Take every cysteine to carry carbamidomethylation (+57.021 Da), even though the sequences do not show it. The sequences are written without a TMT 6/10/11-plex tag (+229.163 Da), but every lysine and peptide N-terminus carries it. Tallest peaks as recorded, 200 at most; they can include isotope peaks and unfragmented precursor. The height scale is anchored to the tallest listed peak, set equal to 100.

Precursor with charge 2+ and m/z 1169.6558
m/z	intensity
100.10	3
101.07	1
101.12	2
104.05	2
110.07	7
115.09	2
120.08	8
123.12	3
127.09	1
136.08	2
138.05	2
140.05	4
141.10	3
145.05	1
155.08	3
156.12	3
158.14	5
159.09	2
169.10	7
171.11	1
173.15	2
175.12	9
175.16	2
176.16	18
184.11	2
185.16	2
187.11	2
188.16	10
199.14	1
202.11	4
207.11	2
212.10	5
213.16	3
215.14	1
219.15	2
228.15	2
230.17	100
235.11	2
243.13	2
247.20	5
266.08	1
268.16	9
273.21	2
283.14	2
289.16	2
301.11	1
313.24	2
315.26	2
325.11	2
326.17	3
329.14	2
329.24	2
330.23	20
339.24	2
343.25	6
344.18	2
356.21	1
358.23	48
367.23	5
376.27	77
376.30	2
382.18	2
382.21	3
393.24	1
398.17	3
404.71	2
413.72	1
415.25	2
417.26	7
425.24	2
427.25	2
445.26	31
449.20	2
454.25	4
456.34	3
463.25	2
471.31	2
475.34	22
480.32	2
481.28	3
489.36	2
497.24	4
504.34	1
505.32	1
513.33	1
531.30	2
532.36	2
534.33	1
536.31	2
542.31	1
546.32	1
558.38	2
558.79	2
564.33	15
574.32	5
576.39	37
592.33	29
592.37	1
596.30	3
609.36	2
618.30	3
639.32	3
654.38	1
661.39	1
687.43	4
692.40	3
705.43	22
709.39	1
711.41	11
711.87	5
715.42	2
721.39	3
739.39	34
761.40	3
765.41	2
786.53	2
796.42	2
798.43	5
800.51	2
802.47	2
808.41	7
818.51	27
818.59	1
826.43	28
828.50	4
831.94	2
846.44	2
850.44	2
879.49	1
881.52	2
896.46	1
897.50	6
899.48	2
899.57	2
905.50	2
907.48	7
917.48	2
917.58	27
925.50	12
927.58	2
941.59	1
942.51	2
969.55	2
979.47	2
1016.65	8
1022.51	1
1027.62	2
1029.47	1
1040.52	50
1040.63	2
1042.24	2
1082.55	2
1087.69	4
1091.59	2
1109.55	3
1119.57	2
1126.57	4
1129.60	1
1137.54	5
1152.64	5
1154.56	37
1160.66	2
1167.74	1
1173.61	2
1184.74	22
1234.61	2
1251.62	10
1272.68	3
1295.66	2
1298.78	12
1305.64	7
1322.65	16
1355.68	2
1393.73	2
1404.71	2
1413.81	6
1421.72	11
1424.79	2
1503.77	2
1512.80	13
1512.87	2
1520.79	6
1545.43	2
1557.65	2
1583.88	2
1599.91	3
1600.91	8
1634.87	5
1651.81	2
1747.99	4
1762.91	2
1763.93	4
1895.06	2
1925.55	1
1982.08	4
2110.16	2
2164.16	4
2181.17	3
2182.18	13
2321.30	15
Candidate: QSFFSVDNPAVVLETVK
P(correct): 99%
Modified residues: only the fixed ones
Chemical formula: C102[13C]8H174N22[15N]2O31
Precursor mass error: -0.7 ppm
Species: Nematostella vectensis
Precursor neutral mass: 2337.297 Da
Annotation: 101.07 is imm. Q, 120.08 is imm. F, 141.10 is PA-CO internal, 169.10 is PA internal, 171.11 is AV internal, 184.11 is NP-CO internal, 185.16 is VL-CO internal, 187.11 is SV internal, 199.14 is VV internal, 207.11 is SF-CO internal, 212.10 is NP internal, 213.16 is VL internal, 215.14 is LE-CO internal, 230.17 is tag ion, 235.11 is SF internal, 243.13 is LE internal, 268.16 is PAV internal, 283.14 is NPA internal, 326.17 is LET-H2O internal, 329.14 is VDN internal, 330.23 is a1, 344.18 is LET internal, 358.23 is b1, 367.23 is PAVV internal, 376.27 is y1, 382.18 is SFF internal, 382.21 is NPAV internal, 398.17 is DNPA internal, 417.26 is a2, 427.25 is b2-H2O, 445.26 is b2, 449.20 is FSVD internal, 475.34 is y2, 480.32 is PAVVL internal, 558.38 is y3-H2O, 564.33 is a3, 574.32 is b3-H2O, 576.39 is y3, 592.33 is b3, 609.36 is PAVVLE internal, 687.43 is y4-H2O, 705.43 is y4, 721.39 is b4-H2O, 739.39 is b4, 798.43 is a5, 800.51 is y5-H2O, 808.41 is b5-H2O, 818.51 is y5, 826.43 is b5, 897.50 is a6, 899.57 is y6-H2O, 907.48 is b6-H2O, 917.58 is y6, 925.50 is b6, 1016.65 is y7, 1022.51 is b7-H2O, 1040.52 is b7, 1087.69 is y8, 1126.57 is a8, 1137.54 is b8-NH3, 1154.56 is b8, 1184.74 is y9, 1251.62 is b9, 1298.78 is y10, 1305.64 is b10-NH3, 1322.65 is b10, 1393.73 is a11, 1413.81 is y11, 1421.72 is b11, 1503.77 is b12-NH3, 1512.87 is y12, 1520.79 is b12, 1599.91 is y13, 1762.91 is b14

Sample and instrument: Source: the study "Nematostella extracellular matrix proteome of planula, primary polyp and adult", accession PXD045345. Source species: Nematostella vectensis. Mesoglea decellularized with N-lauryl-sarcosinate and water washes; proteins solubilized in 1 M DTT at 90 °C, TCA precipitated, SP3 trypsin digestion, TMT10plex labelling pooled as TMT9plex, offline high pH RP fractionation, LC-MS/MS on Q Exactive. Sample conditions: material: decellularized mesoglea (extracellular matrix). Digestion of the proteins employed trypsin. Run on Q Exactive.